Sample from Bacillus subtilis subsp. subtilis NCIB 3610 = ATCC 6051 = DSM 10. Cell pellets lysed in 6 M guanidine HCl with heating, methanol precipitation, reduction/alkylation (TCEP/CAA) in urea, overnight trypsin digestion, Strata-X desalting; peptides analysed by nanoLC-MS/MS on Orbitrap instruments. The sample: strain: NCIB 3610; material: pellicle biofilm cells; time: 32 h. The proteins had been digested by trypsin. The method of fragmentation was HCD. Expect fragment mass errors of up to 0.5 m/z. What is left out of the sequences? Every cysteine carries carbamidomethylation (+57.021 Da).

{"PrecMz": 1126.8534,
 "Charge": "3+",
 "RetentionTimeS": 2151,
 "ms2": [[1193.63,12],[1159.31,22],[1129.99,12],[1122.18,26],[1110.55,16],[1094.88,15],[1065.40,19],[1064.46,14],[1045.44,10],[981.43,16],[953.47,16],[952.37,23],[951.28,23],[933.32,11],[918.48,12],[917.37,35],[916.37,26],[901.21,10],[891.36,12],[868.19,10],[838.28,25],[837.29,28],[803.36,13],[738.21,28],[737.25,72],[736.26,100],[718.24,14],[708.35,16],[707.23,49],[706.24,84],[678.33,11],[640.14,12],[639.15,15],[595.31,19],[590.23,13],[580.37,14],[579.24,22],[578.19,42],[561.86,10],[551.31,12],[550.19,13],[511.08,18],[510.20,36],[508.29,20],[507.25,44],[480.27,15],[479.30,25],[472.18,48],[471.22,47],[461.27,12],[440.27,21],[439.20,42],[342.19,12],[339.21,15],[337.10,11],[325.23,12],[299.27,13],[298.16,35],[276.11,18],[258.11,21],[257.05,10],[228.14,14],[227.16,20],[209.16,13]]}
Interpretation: LGGAAHAQPIKLDYCSNCNDELNTPEAYEK
Confidence: 99%
Modifications: only the fixed ones | Error: +2.7 ppm | Matched intensity: 40% | Protein: Glucose-6-phosphate 1-dehydrogenase (zwf, P54547) | Taxon: Bacillus subtilis | Measured neutral mass: 3377.538 Da
Explained peaks:
- 276.11: y2
- 439.20: y3
- 507.25: b6
- 508.29: b6 isotope
- 510.20: y4
- 550.19: a7
- 578.19: b7
- 639.15: y5
- 706.24: b8
- 707.23: b8 isotope
- 718.24: y6-H2O or b14^2
- 736.26: y6
- 803.36: b9
- 837.29: y7
- 916.37: b10
- 933.32: y8-H2O
- 951.28: y8
- 1064.46: y9